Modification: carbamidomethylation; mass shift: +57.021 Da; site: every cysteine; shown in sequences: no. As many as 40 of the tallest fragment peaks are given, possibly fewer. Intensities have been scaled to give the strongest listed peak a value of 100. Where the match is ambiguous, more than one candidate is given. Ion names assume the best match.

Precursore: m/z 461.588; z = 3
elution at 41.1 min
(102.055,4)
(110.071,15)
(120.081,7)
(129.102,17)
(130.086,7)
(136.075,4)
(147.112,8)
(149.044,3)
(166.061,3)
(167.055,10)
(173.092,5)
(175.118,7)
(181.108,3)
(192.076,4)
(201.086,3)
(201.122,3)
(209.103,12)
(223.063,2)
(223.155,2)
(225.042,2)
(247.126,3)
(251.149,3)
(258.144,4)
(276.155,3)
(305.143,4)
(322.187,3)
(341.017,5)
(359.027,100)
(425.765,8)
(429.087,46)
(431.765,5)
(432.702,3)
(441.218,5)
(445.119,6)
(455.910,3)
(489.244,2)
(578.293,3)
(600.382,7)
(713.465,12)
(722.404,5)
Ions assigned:
immonium E: 102.055
immonium H: 110.071
y1-H2O: 129.102
y1-NH3: 130.086
y1: 147.112
y2-H2O: 258.144
y2: 276.155
b7-NH3 2+: 432.702
b7 2+: 441.218
precursor-NH3 3+: 455.910
b8-NH3 2+: 489.244
y9 2+: 578.293
Best candidate: KVCEHLNLLEK
Confidence: likely, 75%
Could also be: something unlisted (long shot, 25%)
Neutral mass: 1381.742 Da

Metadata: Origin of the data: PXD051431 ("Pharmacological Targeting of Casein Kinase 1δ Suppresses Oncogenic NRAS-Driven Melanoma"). The origin of the sample is Homo sapiens. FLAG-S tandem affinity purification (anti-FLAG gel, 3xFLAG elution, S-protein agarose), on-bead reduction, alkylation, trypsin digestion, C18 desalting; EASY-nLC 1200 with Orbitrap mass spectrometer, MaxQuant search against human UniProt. Conditions of this sample: material: cells; treatment: bait: FLAG-S-USP46; extract: tandem affinity purification (anti-FLAG then S-protein). Digestion protease: trypsin. Instrument and fragmentation method: Q Exactive, HCD.